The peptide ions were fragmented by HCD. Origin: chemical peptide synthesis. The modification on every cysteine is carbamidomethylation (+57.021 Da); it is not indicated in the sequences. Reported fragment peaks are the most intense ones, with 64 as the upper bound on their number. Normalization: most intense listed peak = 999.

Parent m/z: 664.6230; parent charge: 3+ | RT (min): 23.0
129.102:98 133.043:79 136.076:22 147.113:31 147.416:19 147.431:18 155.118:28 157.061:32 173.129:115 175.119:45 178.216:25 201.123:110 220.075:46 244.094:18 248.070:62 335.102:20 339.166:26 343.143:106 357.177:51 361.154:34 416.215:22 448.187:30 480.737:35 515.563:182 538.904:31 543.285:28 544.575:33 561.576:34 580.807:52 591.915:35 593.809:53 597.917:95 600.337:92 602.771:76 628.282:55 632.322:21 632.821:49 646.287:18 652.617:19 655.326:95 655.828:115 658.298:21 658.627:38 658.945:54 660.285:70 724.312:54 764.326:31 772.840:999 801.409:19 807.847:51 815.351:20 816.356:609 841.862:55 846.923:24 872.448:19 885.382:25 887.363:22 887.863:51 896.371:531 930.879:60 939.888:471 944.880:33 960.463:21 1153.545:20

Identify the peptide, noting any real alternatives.
LSCSPQDEDEERWQGR (prob. 99%)

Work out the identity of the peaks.
immonium C(cam) 133.04
a2 173.13
y1 175.12
b2 201.12
int(SC-CO) 220.08
int(QD) 244.09
int(SC) 248.07
int(SCS) 335.10
b3-H2O 343.14
b3 361.15
y6^2 416.22
b4 448.19
y7^2 480.74
y13^3 544.58
y14^3 597.92
y9^2 602.77
precursor-NH3^3 658.95
y10^2 660.29
y11^2 724.31
y12-NH3^2 764.33
y12^2 772.84
y13-NH3^2 807.85
y13^2 816.36
y14-H2O^2 887.36
y14-NH3^2 887.86
y14^2 896.37
y15-H2O^2 930.88
y15^2 939.89
y7 960.46